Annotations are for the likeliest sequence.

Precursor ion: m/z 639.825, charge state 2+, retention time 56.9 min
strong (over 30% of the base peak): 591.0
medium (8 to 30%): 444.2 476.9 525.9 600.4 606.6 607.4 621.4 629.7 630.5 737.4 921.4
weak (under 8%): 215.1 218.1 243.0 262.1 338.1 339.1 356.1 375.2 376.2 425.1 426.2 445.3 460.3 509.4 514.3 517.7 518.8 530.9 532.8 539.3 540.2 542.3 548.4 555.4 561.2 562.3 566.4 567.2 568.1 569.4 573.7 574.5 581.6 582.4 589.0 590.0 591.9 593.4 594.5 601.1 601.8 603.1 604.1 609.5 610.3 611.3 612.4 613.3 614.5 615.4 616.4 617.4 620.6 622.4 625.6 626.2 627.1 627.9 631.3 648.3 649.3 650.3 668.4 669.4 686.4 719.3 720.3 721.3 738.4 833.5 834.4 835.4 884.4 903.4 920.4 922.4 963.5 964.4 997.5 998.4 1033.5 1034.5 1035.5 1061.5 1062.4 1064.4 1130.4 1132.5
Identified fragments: 591.0 b5+; 720.3 b6+ +E; 1034.5 y8-NH3+; 1132.5 y9-H2O+; 920.4 a8+; 444.2 y3+ or b4+; 591.9 b5+ M+1; 721.3 b6+ M+1; 1035.5 y8-NH3+ M+1
Match: QVESFEDLRR [0.95]
Modifications: none; Chemical formula: C54H87N17O19; Theoretical neutral mass: 1277.6364 Da; Backbone bonds with an ion: 2 of 9; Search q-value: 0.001; Order not shown by the fragments: Q1-F5, D7-R10

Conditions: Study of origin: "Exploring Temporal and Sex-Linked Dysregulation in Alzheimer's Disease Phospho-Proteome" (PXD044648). The sample derives from Mus musculus. Sample details: material: hippocampus; time: 9 months of age; extract: TiO2-enriched phosphopeptides. The digesting enzyme was trypsin. Spectra were acquired by CID fragmentation; the instrument was LTQ Orbitrap Elite. Fragment masses are of low resolution, good to about 0.5 m/z.